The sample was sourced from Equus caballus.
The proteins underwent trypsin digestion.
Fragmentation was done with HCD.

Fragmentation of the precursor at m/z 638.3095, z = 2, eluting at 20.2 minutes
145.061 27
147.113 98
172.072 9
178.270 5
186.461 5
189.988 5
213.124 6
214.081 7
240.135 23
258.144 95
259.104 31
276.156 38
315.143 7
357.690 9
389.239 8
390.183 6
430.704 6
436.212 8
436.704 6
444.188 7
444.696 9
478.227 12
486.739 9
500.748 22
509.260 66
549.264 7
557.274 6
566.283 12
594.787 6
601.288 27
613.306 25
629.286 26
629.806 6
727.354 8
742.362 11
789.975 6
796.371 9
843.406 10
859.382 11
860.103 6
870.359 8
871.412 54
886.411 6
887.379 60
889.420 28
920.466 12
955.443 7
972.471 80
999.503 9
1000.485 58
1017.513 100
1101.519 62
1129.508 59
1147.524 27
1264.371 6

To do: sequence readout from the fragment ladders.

For the precursor at m/z 638.3095 in charge state 2+, the neutral mass is 1274.604 Da.

We read the y series from the C-terminus, starting from water plus a proton (19.018):
y1 147.113: +128.095 = K
y2 276.156: +129.043 = E
y3 389.239: +113.083 = L/I
y4 549.264: +160.025 = C(+57.02)
y? 920.466: +371.202 = a gap that this step does not resolve
y? 1017.513: +97.047 = P
From the final y ion to the full peptide (MH+): 258.10 = a gap consistent with E + E

Series: b; read from: N-terminus; start: a proton (1.007):
b2 145.061: +144.054 = a gap that may be G + S (this step gives no order)
b3 259.104: +114.043 = N
b? 613.306: +354.202 = a gap that this step does not resolve
b? 727.354: +114.048 = N
b? 887.379: +160.025 = C(+57.02)
b? 1129.508: +242.129 = a gap that may be E + L/I, or K + N (this step gives no order)
The last b ion falls 128.09 short of MH+ minus water, which corresponds to K

Between the cleavages of b 613.306 and y 920.466, by the precursor mass: 257.15 = a gap that may be E + K, or R + T (this step gives no order)

That gives [gap 144.054]NP[gap 257.15]NC[+57.0215]LEK; these steps do not settle the rest. Any L could be I.

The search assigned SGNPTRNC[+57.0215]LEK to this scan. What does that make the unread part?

SG accounts for the 144.054 gap (calc. 144.053).
TR accounts for the 257.15 gap (calc. 257.149).
The peptide's calculated mass is 1274.604 Da.

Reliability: confident, 99%
Fragment ions: b2 145.06, y1 147.11, GN internal 172.07, y2-H2O 258.14, b3 259.10, y2 276.16, y3 389.24, b8++ 444.19, y8-NH3++ 500.75, y8++ 509.26, y4 549.26, y9-H2O++ 557.27, y9++ 566.28, y10++ 594.79, b6 613.31, PTRNC[+57.0215] internal 629.29, b7 727.35, PTRNC[+57.0215]L internal 742.36, a8 859.38, b8-NH3 870.36, b8 887.38, y7 920.47, y8-H2O 999.50, y8-NH3 1000.49, y8 1017.51, b10 1129.51